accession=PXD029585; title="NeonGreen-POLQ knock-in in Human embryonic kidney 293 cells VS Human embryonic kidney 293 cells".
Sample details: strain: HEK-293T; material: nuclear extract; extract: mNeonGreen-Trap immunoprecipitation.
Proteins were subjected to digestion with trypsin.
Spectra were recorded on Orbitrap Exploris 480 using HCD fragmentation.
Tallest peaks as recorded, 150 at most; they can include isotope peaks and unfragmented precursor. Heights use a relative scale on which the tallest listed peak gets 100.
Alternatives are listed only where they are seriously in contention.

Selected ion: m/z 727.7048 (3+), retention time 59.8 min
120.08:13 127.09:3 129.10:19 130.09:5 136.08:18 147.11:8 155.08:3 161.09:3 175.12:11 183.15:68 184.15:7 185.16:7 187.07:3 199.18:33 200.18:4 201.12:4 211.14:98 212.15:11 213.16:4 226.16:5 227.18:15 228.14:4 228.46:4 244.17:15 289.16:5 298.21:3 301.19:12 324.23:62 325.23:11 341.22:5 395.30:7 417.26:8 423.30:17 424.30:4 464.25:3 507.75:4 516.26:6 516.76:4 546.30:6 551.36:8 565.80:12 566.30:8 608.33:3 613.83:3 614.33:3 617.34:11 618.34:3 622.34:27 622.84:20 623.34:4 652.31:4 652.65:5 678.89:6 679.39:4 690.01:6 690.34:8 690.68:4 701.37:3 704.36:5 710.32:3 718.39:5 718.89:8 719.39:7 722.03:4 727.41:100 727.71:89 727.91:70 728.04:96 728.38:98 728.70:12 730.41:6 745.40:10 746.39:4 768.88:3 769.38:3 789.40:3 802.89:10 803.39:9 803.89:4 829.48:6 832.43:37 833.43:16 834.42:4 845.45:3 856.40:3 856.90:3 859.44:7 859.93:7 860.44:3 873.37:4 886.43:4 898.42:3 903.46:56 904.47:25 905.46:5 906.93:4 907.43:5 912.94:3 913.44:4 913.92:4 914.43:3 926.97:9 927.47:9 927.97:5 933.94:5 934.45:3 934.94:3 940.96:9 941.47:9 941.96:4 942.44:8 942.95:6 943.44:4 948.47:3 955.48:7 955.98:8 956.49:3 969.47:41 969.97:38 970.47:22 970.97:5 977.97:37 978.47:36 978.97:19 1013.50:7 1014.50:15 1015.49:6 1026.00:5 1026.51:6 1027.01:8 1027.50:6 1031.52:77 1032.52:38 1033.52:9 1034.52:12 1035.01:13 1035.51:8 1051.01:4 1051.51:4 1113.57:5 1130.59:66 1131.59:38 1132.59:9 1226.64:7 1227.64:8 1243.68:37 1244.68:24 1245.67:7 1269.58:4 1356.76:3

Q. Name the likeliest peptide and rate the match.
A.
* LLAAFEEREREMELYGPK | 0.99

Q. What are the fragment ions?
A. 120.08 -> immonium F, 129.10 -> y1-18, 130.09 -> y1-17, 136.08 -> immonium Y, 147.11 -> y1, 199.18 -> a2, 200.18 -> a2+i, 226.16 -> y2-18, 227.18 -> b2, 244.17 -> y2, 298.21 -> b3, 301.19 -> y3, 464.25 -> y4, 608.33 -> b10^2, 652.31 -> y16^3, 690.01 -> y17^3, 690.34 -> y17^3+i, 690.68 -> y17^3+2i, 704.36 -> y11^2, 722.03 -> precursor-17^3, 727.71 -> precursor^3, 728.04 -> precursor^3+i, 728.38 -> precursor^3+2i, 768.88 -> y12^2, 769.38 -> y12^2+i, 802.89 -> b13^2, 803.39 -> b13^2+i, 803.89 -> b13^2+2i, 898.42 -> y14-17^2, 906.93 -> y14^2, 907.43 -> y14^2+i, 933.94 -> y15-17^2, 934.45 -> y15-17^2+i, 934.94 -> y15-17^2+2i, 940.96 -> b15^2, 941.47 -> b15^2+i, 941.96 -> b15^2+2i, 969.47 -> b16^2, 969.97 -> b16^2+i, 970.47 -> b16^2+2i, 970.97 -> b16^2+3i, 977.97 -> y16^2, 978.47 -> y16^2+i, 978.97 -> y16^2+2i, 1026.00 -> y17-17^2, 1034.52 -> y17^2, 1035.01 -> y17^2+i, 1035.51 -> y17^2+2i